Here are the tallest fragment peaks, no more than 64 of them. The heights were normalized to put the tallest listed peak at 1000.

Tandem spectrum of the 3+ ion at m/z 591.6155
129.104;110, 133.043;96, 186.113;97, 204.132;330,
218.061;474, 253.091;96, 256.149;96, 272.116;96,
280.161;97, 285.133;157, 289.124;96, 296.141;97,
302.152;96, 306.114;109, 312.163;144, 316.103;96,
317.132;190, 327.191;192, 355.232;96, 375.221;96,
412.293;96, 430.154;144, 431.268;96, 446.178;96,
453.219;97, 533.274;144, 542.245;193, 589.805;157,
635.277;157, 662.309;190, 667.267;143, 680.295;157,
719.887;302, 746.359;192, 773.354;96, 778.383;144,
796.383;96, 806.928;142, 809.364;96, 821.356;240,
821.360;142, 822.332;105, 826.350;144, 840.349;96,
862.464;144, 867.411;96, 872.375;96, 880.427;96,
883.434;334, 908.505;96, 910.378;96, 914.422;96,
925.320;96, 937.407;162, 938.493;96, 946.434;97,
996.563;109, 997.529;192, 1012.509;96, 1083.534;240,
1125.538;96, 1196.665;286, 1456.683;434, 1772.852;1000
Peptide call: C(cam)GVEMLSLHDAENIGK (99%)
Molecular formula: C73H121N21O26S2; Monoisotopic mass: 1771.8233 Da; Precursor mass error: +0.8 ppm; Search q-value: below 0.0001; Protein: Long-chain-fatty-acid--CoA ligase 5 (Acsl5, Q8JZR0); Position in protein: 226-241; Measured neutral mass: 1771.825 Da
Peaks accounted for:
mz,ion
204.132,y2
431.268,y4
746.359,y7
883.434,y8
1083.534,y10
1456.683,y13
778.383,y14 2+
218.061,b2
317.132,b3
446.178,b4
533.274,y10-H2O 2+
589.805,y11-H2O 2+
133.043,a1
430.154,internal-DAEN

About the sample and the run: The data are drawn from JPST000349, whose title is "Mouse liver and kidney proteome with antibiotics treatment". Species of origin: Mus musculus. Enzymatic digestion was performed using trypsin. Source instrument: TripleTOF 5600.